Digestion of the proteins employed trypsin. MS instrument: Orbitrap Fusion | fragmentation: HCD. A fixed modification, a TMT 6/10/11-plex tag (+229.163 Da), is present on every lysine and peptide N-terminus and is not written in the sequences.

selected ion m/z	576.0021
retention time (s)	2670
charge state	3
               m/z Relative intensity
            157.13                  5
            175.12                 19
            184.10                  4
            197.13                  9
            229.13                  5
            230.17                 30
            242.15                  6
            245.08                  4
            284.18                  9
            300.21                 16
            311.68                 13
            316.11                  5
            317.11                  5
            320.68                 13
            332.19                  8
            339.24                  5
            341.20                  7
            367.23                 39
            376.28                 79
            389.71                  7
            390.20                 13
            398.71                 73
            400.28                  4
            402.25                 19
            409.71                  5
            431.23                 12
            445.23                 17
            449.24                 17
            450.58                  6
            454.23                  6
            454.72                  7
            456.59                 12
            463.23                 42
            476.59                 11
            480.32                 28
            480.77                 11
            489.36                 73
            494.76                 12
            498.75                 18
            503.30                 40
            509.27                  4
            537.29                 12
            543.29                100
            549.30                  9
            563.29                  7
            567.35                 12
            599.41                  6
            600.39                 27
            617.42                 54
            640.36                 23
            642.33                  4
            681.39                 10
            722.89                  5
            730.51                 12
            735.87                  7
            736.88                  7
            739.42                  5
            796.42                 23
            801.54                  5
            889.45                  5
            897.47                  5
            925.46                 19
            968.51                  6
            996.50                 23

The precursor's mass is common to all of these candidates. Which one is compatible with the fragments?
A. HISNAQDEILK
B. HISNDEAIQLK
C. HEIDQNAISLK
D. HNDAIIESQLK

Candidate B.

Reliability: confident, 99%
Peak assignments: 376.28 is y1, 398.71 is b5^2, 489.36 is y2, 617.42 is y3, 463.23 is b6^2, 367.23 is b1, 230.17 is intact tag, 480.32 is b2, 600.39 is y3-NH3, 796.42 is b5, 996.50 is b7, 925.46 is b6, 498.75 is b7^2, 390.20 is b5-NH3^2, 730.51 is y4, 567.35 is b3, 681.39 is b4, 284.18 is b3^2, 332.19 is b4-H2O^2, 341.20 is b4^2, 389.71 is b5-H2O^2, 454.72 is b6-NH3^2, 242.15 is internal-IQ, 968.51 is a7, 599.41 is y3-H2O, 454.23 is b6-H2O^2, 897.47 is a6, 316.11 is internal-DEA, 339.24 is a1, 317.11 is internal-SND, 801.54 is y5, 245.08 is internal-DE